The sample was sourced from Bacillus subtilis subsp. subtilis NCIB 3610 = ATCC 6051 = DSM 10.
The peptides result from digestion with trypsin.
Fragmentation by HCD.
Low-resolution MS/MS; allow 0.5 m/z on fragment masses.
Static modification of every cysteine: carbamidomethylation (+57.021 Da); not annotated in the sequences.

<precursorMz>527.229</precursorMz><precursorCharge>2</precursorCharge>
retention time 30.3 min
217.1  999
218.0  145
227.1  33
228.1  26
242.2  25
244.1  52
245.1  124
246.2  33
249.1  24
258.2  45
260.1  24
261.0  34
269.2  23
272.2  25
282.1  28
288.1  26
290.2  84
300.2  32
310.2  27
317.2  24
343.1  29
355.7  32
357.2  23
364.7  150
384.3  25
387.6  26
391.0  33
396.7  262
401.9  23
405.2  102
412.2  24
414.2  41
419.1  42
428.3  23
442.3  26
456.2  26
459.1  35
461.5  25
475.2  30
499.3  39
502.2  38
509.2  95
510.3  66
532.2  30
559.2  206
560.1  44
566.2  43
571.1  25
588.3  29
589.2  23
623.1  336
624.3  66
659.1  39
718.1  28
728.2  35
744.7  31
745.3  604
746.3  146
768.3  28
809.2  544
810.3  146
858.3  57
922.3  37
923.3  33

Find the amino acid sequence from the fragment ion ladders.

Precursor m/z 527.229, charge 2+, neutral mass 1052.443 Da.

We read the y series from the C-terminus, starting from water plus a proton (19.018):
y2 290.2: +271.2 = possibly D + R (order not shown)
y3 419.1: +128.9 = E
y4 566.2: +147.1 = tentatively F, or M(+15.99)
y5 623.1: +56.9 = G
y6 809.2: +186.1 = W
y7 922.3: +113.1 = L/I
Between the last y ion and the whole peptide (MH+): 131.2 = M

Together the steps give MLWG{147.1}E{271.2}, with each open stretch written as its mass. Any L could be I.

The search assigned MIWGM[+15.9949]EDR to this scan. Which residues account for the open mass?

The gap of 147.1 is M[+15.9949], calculated 147.035.
The gap of 271.2 is DR, calculated 271.128.
The whole peptide comes to 1052.442 Da, against 1052.443 measured.

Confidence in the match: 99%
Assigned peaks: 217.1 = a2 | 227.1 = b2-H2O | 245.1 = b2 | 272.2 = y2-H2O | 290.2 = y2 | 405.2 = y6²⁺ | 419.1 = y3 | 566.2 = y4 | 623.1 = y5 | 624.3 = y5+i | 809.2 = y6 | 810.3 = y6+i | 922.3 = y7